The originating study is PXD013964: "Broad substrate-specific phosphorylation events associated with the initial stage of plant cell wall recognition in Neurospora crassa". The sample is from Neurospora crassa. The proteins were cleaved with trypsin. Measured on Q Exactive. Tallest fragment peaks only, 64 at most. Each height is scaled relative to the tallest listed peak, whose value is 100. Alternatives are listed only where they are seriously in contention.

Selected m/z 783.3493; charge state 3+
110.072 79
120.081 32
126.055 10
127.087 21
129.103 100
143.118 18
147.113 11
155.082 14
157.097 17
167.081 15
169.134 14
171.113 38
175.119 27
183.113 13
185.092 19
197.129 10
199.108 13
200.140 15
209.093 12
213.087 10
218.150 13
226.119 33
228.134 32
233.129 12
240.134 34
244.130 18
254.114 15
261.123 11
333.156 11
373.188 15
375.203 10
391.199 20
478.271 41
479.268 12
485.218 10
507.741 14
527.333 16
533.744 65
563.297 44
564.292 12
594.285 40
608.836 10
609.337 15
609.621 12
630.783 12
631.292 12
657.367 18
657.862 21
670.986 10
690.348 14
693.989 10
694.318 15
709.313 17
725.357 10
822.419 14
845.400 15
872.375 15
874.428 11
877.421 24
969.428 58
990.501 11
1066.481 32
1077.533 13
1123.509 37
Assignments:
| m/z | ion |
|---|---|
| 175.12 | y1 +R |
| 594.29 | y6 |
| 709.31 | y7 +D |
| 872.38 | y8 +Y |
| 969.43 | y9 +P |
| 485.22 | y9^2 |
| 1066.48 | y10 +P |
| 533.74 | y10^2 |
| 1123.51 | y11 +G |
| 630.78 | y12^2 +H |
| 845.40 | y16^2 |
| 670.99 | y19^3 +PSH |
| 171.11 | b2 +AV |
| 240.13 | b3-98 |
| 990.50 | b10-98 |
| 143.12 | a2 |
| 563.30 | PSHLQ internal |
| 110.07 | Imm-H |
Proposed peptides: {"AVS(+79.97)PSHLQTSHGPPYDSSASSR": "probable", "AVSPS(+79.97)HLQTSHGPPYDSSASSR": "unlikely"}
Localization is not certain.
Chemical formula: C95H147N30O38P
Precursor error: +1.3 ppm
Share of listed intensity explained: 41%
From protein: Mapkkk cascade protein kinase regulator ste50 (ty-1, Q7RXY9)
Species: Neurospora crassa
Observed mass: 2347.026 Da
Order not fixed by the main ion series: A1-V2, P4-H6, L7-S10, S17-S21